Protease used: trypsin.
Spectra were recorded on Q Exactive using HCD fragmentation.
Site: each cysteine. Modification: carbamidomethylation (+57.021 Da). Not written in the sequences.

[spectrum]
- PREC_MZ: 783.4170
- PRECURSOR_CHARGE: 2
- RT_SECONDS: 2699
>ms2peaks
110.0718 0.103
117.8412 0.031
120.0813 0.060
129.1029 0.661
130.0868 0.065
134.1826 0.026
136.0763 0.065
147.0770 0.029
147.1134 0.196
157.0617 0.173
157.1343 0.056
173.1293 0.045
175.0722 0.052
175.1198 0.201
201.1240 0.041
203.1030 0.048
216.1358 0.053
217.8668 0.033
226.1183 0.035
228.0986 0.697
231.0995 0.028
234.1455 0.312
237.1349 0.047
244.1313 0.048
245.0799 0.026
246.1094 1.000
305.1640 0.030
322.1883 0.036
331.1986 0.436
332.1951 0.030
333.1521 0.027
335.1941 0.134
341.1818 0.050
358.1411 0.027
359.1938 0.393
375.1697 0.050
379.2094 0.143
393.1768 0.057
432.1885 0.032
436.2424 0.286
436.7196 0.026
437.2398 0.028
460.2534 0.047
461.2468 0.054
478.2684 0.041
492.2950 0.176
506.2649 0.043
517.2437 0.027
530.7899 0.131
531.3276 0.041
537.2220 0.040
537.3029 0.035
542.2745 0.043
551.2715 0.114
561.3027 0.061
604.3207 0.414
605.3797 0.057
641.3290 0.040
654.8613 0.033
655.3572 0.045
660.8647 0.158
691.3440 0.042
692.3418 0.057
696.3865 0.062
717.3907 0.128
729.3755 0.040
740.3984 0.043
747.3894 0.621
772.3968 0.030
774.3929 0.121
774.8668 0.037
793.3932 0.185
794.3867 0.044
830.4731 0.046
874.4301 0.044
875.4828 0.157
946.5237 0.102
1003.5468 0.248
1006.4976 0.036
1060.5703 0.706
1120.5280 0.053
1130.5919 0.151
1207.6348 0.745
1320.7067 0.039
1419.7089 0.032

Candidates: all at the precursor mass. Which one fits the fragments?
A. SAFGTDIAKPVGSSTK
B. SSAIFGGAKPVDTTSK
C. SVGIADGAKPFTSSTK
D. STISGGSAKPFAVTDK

The answer is B. Count of matched b and y ions: 3 for A, 23 for B, 4 for C and 2 for D.

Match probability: 99%
Annotation:
120.0813 → Imm-F
129.1029 → y1-18
130.0868 → y1-17
147.0770 → a2
147.1134 → y1
157.0617 → b2-18
175.0722 → b2
203.1030 → int TT
216.1358 → y2-18
228.0986 → b3-18
234.1455 → y2
246.1094 → b3
331.1986 → a4
335.1941 → y3
341.1818 → b4-18
359.1938 → b4
436.2424 → y4
478.2684 → a5
506.2649 → b5
530.7899 → y11^2+
551.2715 → y5
604.3207 → y12^2+
660.8647 → y13^2+
691.3440 → b8
696.3865 → y14^2+
729.3755 → y7-18
747.3894 → y7
875.4828 → y8
946.5237 → y9
1003.5468 → y10
1060.5703 → y11
1130.5919 → b12
1207.6348 → y12
1320.7067 → y13
1419.7089 → b15